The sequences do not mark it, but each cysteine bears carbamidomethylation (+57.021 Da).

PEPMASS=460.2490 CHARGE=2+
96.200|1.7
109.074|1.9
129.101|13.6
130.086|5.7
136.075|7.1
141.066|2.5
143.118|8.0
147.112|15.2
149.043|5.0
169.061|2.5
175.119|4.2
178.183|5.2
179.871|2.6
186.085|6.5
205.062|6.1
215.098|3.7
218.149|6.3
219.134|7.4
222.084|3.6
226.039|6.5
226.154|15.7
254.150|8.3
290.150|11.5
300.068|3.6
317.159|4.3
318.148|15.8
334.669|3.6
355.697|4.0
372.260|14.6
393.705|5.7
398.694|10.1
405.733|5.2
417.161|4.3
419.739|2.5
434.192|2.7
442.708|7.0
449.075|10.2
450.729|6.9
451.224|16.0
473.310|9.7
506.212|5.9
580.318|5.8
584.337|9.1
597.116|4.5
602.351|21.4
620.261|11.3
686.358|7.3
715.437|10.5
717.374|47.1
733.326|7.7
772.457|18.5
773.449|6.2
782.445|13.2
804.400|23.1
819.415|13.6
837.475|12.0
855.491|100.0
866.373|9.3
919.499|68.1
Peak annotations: 129.101 y1-H2O | 130.086 y1-NH3 | 141.066 b2-CH4SO | 147.112 y1 | 205.062 b2 | 254.150 b3-CH4SO | 290.150 a3 | 318.148 b3 | 372.260 y3 | 473.310 y4 | 584.337 y5-H2O | 602.351 y5 | 715.437 y6 | 772.457 y7
Putative IDs:
- M[+15.9949]GIETPKK, probability 99%
PTMs: oxidation on M1; Elemental formula: C39H70N10O13S; Monoisotopic mass: 918.4845 Da; Mass error: -1.1 ppm; Intensity explained: 24%; Backbone bonds with an ion: 6 of 7; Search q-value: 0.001; Residues the ladder does not order: P6-K7

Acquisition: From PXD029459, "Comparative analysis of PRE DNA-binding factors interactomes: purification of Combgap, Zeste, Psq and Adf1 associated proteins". The sample was sourced from Drosophila melanogaster. Peptides were generated by digestion with trypsin. Analysis was carried out on Orbitrap Fusion Lumos.